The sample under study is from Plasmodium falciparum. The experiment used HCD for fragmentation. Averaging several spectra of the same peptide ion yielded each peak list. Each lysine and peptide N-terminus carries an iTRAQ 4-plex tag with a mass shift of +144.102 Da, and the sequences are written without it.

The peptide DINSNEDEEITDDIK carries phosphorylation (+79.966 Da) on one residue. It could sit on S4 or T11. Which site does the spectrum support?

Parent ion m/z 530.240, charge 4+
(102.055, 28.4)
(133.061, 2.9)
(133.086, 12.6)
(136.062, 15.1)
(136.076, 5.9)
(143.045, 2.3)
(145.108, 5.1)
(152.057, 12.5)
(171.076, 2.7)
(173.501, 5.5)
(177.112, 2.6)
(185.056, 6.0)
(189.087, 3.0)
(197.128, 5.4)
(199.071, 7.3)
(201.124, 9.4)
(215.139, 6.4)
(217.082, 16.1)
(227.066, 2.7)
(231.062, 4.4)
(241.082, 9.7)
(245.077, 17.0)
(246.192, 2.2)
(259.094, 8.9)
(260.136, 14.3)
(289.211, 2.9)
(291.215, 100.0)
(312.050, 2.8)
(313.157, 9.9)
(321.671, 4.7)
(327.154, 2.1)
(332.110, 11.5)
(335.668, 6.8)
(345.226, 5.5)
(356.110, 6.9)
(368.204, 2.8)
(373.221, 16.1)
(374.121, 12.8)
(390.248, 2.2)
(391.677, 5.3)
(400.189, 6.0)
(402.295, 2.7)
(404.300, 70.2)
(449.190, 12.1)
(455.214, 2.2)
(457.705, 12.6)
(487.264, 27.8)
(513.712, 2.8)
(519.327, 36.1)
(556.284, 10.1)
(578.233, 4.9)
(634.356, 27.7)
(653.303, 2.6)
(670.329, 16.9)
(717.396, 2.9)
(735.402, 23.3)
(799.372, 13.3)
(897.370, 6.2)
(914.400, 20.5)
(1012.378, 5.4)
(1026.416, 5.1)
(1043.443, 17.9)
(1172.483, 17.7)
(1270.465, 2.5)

The site of modification is S4; the peptide is DINS(+79.97)NEDEEITDDIK. Supporting ion data: y5++ at 368.204, y5 at 735.402 and b7 at 1012.378. Fit: S4, not T11.

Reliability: very strong
Interpreted peaks: 102.055 = immonium E, 145.108 = cleaved tag, 189.087 = internal TD-CO, 197.128 = internal IT-H2O, 199.071 = internal TD-H2O, 215.139 = internal IT, 217.082 = internal TD, 227.066 = internal ED-H2O, 231.062 = internal DD, 241.082 = internal EE-H2O, 245.077 = internal ED, 259.094 = internal EE, 260.136 = b1, 291.215 = y1, 332.110 = internal TDD, 345.226 = a2, 356.110 = internal EDE-H2O, 368.204 = y5++, 373.221 = b2, 374.121 = internal EDE, 404.300 = y2, 487.264 = b3, 519.327 = y3, 556.284 = b4-H3PO4, 634.356 = y4, 670.329 = b5-H3PO4, 717.396 = y5-H2O, 735.402 = y5, 799.372 = b6-H3PO4, 914.400 = b7-H3PO4, 1012.378 = b7, 1043.443 = b8-H3PO4, 1172.483 = b9-H3PO4, 1270.465 = b9